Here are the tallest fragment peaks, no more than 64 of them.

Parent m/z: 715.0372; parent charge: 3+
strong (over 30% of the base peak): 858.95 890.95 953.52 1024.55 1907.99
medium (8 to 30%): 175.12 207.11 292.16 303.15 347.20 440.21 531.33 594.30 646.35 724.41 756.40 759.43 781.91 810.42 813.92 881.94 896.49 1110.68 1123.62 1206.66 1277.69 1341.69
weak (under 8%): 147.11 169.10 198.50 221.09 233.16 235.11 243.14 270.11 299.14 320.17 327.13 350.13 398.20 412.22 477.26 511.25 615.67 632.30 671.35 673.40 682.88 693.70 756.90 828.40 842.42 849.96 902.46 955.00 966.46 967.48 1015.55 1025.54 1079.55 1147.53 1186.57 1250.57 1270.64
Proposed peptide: AYKPGN(+0.98)GLAM(+15.99)VAGHIDALTAR (secure, 99%)
Formula: C93H151N27O29S | Calculated monoisotopic mass: 2142.0892 Da | Explained intensity: 76% | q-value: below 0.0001 | Source protein: Vacuolar aminopeptidase 1 (SMACR_04402, A0A8S8ZKZ4) | Protein positions: 127-147 | Organism: Sordaria macrospora | Precursor neutral mass: 2142.090 Da | Stretches of unproven order: A1-Y2, P4-G5, G7-L8, A17-L18, T19-A20
Marked peaks:
y1: 175.12
a2: 207.11
b2: 235.11
internal-PGN(+0.98): 270.11
internal-YK: 292.16
internal-PGN(+0.98)G: 327.13
y3: 347.20
internal-KPGN(+0.98): 398.20
internal-PGN(+0.98)GL: 440.21
y9++: 477.26
internal-PGN(+0.98)GLA: 511.25
y5: 531.33
b6: 632.30
y6: 646.35
y13++: 671.35
prec-CH4SO+++: 693.70
y15-CH4SO++: 724.41
y15++: 756.40
y7: 759.43
y16-CH4SO++: 781.91
y16++: 813.92
y18-CH4SO++: 858.95
y18-H2O++: 881.94
y18++: 890.95
y8: 896.49
y9: 953.52
y19++: 955.00
y10: 1024.55
y11: 1123.62
y12-CH4SO: 1206.66
y12: 1270.64
y13-CH4SO: 1277.69
y13: 1341.69

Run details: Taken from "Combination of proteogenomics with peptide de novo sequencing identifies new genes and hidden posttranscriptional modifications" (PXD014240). Sample species: Sordaria macrospora. Sample conditions: strain: R19027 (wild type); genotype: wild type; genome: PRJNA391581; material: mycelium; time: 7 days; medium: BMM liquid medium; method: trypsin digestion, pH 8. Protein digestion was performed with trypsin.